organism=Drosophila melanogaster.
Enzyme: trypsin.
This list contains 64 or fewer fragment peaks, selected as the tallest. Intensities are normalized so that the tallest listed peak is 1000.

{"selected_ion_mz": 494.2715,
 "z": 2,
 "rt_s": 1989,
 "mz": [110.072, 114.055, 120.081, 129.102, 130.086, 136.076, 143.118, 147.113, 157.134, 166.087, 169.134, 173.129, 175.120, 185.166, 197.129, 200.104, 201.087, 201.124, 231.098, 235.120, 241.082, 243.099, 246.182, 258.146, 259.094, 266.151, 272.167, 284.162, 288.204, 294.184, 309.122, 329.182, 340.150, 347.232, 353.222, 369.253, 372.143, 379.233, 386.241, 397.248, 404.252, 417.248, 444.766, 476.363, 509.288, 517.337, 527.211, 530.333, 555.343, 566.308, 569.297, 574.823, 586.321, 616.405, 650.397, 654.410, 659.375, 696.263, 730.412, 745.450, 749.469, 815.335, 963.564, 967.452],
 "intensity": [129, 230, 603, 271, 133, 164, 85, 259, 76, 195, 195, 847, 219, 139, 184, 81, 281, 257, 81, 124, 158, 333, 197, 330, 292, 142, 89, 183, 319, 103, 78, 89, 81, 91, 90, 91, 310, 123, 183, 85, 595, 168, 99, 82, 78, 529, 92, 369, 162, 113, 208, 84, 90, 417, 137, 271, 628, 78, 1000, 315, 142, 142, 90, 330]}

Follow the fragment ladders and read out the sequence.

The precursor ion (m/z 494.2715, charge 2+) has a neutral mass of 986.528 Da.

y ladder, read from the C-terminal end, beginning with water plus a proton (19.018):
y1 147.113: +128.095 = K
y2 246.182: +99.069 = V
y3 347.232: +101.050 = T
y4 404.252: +57.020 = G
y5 517.337: +113.085 = L/I
y6 616.405: +99.068 = V
y7 745.450: +129.045 = E
From the final y ion to the full peptide (MH+): 242.09 = a gap, perhaps N + Q

b series read N-terminus first; origin at a proton (1.007):
b1 114.055: +113.048 = A with the terminal +42.01
b2 243.099: +129.044 = E
b3 372.143: +129.044 = E

We match the spectrum to (+42.01)-AEEVIGTVK, calculated mass 986.528 Da. The steps do not tell L from I, so the letters chosen there are not shown by the ladders.

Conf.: 99%
Ions assigned: 114.055 is b1; 129.102 is y1-H2O; 130.086 is y1-NH3; 147.113 is y1; 243.099 is b2; 246.182 is y2; 258.146 is internal GTV; 347.232 is y3; 372.143 is b3; 386.241 is y4-H2O; 404.252 is y4; 517.337 is y5; 616.405 is y6; 745.450 is y7